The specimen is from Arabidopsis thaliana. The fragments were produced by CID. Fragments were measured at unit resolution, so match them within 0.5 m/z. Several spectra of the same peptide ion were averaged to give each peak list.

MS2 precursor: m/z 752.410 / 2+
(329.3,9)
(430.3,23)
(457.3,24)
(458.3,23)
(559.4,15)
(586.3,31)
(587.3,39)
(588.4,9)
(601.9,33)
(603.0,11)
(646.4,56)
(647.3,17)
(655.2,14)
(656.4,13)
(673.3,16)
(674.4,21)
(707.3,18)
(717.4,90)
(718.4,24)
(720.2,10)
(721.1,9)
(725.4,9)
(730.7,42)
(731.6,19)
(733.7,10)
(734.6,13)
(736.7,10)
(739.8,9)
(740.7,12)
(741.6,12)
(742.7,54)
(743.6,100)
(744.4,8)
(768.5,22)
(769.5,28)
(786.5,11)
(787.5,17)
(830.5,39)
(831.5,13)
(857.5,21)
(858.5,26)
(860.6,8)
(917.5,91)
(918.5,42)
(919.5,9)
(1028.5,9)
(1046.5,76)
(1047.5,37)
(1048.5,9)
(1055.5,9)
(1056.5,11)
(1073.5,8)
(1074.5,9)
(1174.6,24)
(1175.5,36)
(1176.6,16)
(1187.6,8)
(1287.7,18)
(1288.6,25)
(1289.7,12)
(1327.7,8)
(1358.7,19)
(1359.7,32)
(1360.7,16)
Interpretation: (itraq4)-ALQ(deam)ESLASELAAR 0.99
Order taken from the database: A11-R13
Fragment assignments: 329.3 is b2, 430.3 is y4 or a3, 458.3 is b3, 559.4 is y5, 587.3 is b4, 588.4 is b4 isotope, 646.4 is y6, 647.3 is y6 isotope, 674.4 is b5, 717.4 is y7, 718.4 is y7 isotope, 743.6 is parent-H2O++, 769.5 is b6-H2O, 787.5 is b6, 830.5 is y8, 831.5 is y8 isotope, 858.5 is b7, 917.5 is y9, 918.5 is y9 isotope, 1046.5 is y10, 1047.5 is y10 isotope, 1056.5 is b9-H2O, 1074.5 is b9, 1175.5 is y11, 1176.6 is y11 isotope, 1187.6 is b10, 1288.6 is y12, 1289.7 is y12 isotope